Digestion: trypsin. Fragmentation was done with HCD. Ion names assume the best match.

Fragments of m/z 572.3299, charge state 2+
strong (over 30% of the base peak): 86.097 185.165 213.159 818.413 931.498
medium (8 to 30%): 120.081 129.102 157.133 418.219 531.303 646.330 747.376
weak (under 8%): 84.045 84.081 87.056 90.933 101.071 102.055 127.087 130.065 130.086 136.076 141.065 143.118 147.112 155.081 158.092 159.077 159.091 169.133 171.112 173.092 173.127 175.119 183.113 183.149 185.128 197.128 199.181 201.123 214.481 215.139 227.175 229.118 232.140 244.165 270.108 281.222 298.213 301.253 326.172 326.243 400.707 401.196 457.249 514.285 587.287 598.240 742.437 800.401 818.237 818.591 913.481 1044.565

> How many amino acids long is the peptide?
Residue count: 10.

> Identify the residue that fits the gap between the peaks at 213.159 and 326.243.
With a residue mass of 113.084, leucine or isoleucine (L/I) matches the gap of 113.084.

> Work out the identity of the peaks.
175.119 → y1
232.140 → y2
418.219 → y3
531.303 → y4
646.330 → y5
747.376 → y6
818.413 → y7
931.498 → y8
213.159 → b2
326.243 → b3
158.092 → y1-NH3
401.196 → y3-NH3
800.401 → y7-H2O
400.707 → y7-H2O²⁺
913.481 → y8-H2O
457.249 → y8-H2O²⁺
185.165 → a2
155.081 → internal AT-H2O
157.133 → internal IA-CO
173.092 → internal AT
185.128 → internal IA
199.181 → internal LI-CO
201.123 → internal DI-CO
227.175 → internal LI
229.118 → internal DI
298.213 → internal LIA
86.097 → immonium L/I
159.091 → immonium W

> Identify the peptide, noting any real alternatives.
{"VLIATDIWGR": "confident"}